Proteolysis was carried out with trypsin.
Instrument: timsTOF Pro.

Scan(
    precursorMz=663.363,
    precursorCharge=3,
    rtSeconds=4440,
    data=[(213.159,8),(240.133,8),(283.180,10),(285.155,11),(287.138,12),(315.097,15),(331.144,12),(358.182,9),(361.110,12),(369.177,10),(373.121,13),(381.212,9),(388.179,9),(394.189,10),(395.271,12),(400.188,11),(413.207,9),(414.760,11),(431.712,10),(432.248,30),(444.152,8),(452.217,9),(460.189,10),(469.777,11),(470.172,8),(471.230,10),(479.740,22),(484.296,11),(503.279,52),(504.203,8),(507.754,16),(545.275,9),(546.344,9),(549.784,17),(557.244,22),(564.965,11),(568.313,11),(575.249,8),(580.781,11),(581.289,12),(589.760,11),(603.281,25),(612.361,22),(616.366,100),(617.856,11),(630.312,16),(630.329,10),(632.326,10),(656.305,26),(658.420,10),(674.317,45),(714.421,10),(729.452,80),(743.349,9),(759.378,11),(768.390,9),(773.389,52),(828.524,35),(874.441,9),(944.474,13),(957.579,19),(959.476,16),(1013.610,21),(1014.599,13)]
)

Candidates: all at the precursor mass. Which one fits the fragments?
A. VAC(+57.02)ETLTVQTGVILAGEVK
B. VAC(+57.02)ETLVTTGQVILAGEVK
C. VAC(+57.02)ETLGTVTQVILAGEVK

B (VAC(+57.02)ETLVTTGQVILAGEVK). Number of matched b and y ions: 11 for A, 13 for B and 10 for C.

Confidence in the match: very strong, 99%
Matched peaks: int(LV) 213.159 | int(GQV) 285.155 | int(TGQ) 287.138 | b3 331.144 | y8 2+ 414.760 | y4 432.248 | b4 460.189 | y5 503.279 | y6 616.366 | b6-H2O 656.305 | b6 674.317 | y14 2+ 714.421 | y7 729.452 | b7 773.389 | y8 828.524 | b8 874.441 | y10 1013.610